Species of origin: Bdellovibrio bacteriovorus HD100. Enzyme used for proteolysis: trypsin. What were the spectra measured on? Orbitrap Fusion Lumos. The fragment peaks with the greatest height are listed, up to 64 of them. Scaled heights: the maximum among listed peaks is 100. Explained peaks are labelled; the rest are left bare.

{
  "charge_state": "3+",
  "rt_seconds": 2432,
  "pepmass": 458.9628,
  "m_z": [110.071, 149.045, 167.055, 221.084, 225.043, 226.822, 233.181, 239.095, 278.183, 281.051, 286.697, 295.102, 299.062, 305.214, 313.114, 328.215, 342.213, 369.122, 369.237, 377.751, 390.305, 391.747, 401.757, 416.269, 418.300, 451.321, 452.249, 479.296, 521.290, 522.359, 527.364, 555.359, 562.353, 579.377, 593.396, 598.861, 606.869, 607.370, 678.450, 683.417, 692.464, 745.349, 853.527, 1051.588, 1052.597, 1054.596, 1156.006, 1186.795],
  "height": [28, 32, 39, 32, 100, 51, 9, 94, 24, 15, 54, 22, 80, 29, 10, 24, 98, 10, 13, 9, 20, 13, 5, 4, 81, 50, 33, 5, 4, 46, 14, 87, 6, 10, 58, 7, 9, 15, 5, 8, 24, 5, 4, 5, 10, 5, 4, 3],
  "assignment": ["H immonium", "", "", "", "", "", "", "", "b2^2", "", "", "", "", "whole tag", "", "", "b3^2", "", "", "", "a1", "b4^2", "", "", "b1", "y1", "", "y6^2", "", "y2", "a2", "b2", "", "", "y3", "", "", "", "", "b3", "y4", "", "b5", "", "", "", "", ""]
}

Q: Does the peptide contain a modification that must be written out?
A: Yes, report a TMTpro tag on the N-terminus and a TMTpro tag on K7.

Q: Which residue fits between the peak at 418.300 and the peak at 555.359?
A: The observed gap, 137.059, agrees with the residue mass of histidine (H), 137.059.

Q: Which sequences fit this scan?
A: (+304.21)-IHQVAAK(+304.21)
Estimated confidence: 99%
Close rivals: none found

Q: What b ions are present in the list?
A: b1, b2, b3, b4 and b5.

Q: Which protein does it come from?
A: Segregation and condensation protein A (scpA, Q6MLN1), residues 161 to 167.